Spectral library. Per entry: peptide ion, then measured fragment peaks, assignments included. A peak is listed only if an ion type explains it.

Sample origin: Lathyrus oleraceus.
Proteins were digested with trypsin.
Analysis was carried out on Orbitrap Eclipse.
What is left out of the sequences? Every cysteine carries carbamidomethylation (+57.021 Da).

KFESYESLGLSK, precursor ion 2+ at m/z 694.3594
120.081 9 imm F
129.102 100 y1-H2O
130.086 8 y1-NH3
136.075 20 imm Y
147.113 16 y1
216.134 11 y2-H2O
234.145 38 y2
258.160 4 b2-H2O
259.144 6 b2-NH3
276.171 11 b2
277.119 5 int FE
347.230 8 y3
364.153 4 int FES
380.148 4 int ESY
387.203 10 b3-H2O
404.252 27 y4
405.215 11 b3
492.247 4 b4
517.336 11 y5
604.369 22 y6
637.293 4 b5-H2O
655.308 6 b5
685.362 24 precursor-H2O++
685.849 21 precursor-NH3++
715.399 5 y7-H2O
733.411 19 y7
784.357 7 b6
871.382 6 b7
896.476 20 y8
965.495 4 y9-H2O
983.507 49 y9
984.477 6 b8
1023.478 4 b9-H2O
1041.490 20 b9
1094.535 13 y10-H2O
1112.550 71 y10
1154.574 11 b10
1223.596 4 b11-H2O
1241.612 10 b11
1259.620 52 y11
Match probability: 0.99

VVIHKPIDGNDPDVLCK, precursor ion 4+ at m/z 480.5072
110.071 16 imm H
129.102 23 y1-H2O
130.086 14 y1-NH3
133.043 11 imm C(cam)
147.113 19 y1
171.149 69 a2
185.092 7 int DP-CO
199.144 32 b2
213.087 33 int DP
251.150 14 int IH
274.122 20 int LC
287.098 7 int DGN
289.134 14 y2-H2O
290.119 10 y2-NH3
307.144 96 y2
312.155 10 int PDV
328.114 7 int DPD
366.192 25 y6++
373.191 8 int VLC
379.243 10 int IHK
402.127 9 int DGND
420.228 91 y3
449.287 16 b4
451.775 7 b8++
519.297 58 y4
528.797 8 b10-NH3++
537.306 8 b10++
577.383 14 b5
586.312 19 b11-NH3++
594.823 100 b11++
612.263 26 int PIDGND
616.310 7 y5-H2O
634.323 41 y5
700.863 15 b13++
713.364 7 y6-H2O
731.377 23 y6
787.517 10 b7
Match probability: 0.99